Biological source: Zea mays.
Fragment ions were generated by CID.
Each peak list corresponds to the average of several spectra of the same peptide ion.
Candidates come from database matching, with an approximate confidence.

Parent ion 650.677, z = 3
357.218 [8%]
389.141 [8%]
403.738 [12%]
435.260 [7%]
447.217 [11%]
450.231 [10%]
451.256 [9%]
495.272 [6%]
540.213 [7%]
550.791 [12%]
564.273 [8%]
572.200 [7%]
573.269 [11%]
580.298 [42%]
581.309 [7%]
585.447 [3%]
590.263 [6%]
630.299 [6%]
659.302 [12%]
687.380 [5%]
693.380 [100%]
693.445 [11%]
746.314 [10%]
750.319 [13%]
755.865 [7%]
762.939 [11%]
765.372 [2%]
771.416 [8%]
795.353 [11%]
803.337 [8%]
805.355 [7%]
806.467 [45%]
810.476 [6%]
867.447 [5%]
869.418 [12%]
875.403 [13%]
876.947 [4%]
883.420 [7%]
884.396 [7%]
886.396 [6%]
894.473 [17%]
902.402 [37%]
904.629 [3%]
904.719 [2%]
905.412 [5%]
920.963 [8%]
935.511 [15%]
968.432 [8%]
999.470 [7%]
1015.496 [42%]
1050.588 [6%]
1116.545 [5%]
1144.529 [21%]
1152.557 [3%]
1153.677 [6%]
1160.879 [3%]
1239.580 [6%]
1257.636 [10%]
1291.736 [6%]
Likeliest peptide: YNMLHSGVLELLEYIR [99%]
PTMs: none
Molecular formula: C89H140N22O25S
Intensity explained: 60%
Bond coverage: 10 of 15
Annotated peaks: y3 (451.256), y4 (580.298), y5 (693.380), y6 (806.467), y6++ (403.738), y7 (935.511), y11 (1291.736), y13++ (771.416), b5 (659.302), b6 (746.314), b7 (803.337), b8 (902.402), b9 (1015.496), b10 (1144.529), b11 (1257.636), y13-NH3++ (762.939), b8-H2O (884.396), b10-NH3++ (564.273), b11-H2O (1239.580), a10 (1116.545), y4 iso1 (581.309)